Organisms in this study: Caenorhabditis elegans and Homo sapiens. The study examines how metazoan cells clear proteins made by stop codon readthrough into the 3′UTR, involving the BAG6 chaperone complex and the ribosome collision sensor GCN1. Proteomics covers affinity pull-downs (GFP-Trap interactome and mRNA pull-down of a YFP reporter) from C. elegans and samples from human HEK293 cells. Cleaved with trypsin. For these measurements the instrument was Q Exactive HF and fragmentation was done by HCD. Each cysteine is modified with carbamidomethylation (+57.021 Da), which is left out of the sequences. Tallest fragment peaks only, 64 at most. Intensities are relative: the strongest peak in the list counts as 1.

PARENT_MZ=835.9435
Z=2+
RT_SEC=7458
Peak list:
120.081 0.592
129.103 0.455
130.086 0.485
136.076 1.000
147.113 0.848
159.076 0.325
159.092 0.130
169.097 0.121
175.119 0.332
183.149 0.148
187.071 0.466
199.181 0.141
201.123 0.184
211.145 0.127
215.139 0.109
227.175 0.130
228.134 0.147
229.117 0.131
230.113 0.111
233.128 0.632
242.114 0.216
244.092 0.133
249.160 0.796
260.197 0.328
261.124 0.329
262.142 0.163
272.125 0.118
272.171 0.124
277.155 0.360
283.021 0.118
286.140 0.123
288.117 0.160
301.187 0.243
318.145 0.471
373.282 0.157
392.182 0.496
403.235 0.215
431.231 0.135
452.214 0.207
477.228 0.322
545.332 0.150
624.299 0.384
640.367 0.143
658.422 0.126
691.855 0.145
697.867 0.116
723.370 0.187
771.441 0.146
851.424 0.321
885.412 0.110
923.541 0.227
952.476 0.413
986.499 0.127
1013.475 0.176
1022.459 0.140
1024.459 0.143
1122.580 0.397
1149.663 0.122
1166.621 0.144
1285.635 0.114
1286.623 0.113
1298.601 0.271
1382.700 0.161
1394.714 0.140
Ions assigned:
m/z 147.113: y(1) +K
m/z 260.197: y(2) +I
m/z 373.282: y(3) +L
m/z 545.332: y(5) +GD
m/z 658.422: y(6) +L
m/z 923.541: y(8) +HQ
m/z 1166.621: y(10) +DQ
m/z 1394.714: y(12) +DL
m/z 697.867: y(12) 2+
m/z 277.155: b(2) +LY
m/z 392.182: b(3) +D
m/z 885.412: b(7)
m/z 1013.475: b(8) +Q
m/z 1298.601: b(11) +LGD
m/z 129.103: y(1)-H2O
m/z 130.086: y(1)-NH3
m/z 249.160: a(2)
m/z 286.140: internal LGD
m/z 136.076: imm Y
ID: LYDLDQHQLGDLIK (prob. 0.99)
Modifications: none
Protein's organism: Caenorhabditis elegans
Precursor neutral mass: 1669.872 Da
Residues whose order the peaks leave open: L1-Y2, D5-Q6, G10-D11